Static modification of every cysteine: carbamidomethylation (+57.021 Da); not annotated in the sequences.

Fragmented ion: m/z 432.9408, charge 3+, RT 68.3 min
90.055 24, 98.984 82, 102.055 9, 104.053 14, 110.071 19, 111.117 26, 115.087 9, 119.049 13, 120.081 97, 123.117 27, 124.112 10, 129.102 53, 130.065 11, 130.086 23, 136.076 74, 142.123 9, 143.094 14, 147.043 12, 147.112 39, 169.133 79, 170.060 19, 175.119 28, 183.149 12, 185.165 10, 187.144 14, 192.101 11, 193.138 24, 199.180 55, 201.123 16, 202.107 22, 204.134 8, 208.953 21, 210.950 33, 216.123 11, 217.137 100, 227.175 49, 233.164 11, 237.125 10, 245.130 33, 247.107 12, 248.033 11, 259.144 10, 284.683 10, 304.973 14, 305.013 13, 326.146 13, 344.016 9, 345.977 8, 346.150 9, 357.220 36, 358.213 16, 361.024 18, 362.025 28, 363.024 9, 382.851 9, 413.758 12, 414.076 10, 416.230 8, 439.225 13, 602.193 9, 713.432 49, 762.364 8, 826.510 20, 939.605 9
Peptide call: LMILLPNNIKK [near certain, 99%]
Modified residues: none
Molecular formula: C60H109N15O14S
Calculated mass: 1295.7999 Da
Precursor mass error: +0.5 ppm
Explained intensity: 29%
Stretches of unproven order: L1-M2, P6-K10
Peak annotations:
imm M 104.053
y1-H2O 129.102
y1-NH3 130.086
y1 147.112
a2 217.137
b2 245.130
internal PNN 326.146
y6²⁺ 357.220
b3 358.213
y7²⁺ 413.758
internal LPNN 439.225
y6 713.432
y7 826.510
y8 939.605

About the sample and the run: Enzyme: trypsin. The spectra come from Q Exactive HF-X, and fragmentation was by HCD.